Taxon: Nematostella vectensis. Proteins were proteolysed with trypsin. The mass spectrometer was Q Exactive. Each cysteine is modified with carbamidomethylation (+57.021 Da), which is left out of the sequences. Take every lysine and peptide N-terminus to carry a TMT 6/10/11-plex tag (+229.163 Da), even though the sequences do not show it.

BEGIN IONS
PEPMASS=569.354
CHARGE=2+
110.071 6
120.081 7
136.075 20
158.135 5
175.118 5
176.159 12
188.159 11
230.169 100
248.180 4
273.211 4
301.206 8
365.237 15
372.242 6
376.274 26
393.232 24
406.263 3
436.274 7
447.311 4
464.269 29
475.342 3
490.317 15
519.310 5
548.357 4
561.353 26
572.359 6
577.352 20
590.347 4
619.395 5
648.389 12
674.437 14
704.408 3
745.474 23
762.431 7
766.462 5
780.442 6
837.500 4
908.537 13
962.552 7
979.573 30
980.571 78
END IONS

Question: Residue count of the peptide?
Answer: It contains 7 residues.

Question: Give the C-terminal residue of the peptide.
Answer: K, lysine.

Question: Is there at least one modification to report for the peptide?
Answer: None.

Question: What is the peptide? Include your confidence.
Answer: AAFATAK
Confidence: 99%

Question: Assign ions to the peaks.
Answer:
120.081,immonium F
230.169,intact tag
273.211,a1
301.206,b1
372.242,b2
376.274,y1
447.311,y2
519.310,b3
548.357,y3
590.347,b4
619.395,y4
762.431,b6
766.462,y5
837.500,y6

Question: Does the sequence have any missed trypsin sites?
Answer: None were missed.

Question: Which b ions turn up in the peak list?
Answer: b1, b2, b3, b4 and b6.

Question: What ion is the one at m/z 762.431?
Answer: The ion observed at m/z 762.431 is b6. It represents the first 6 residues (AAFATA), charge 1+.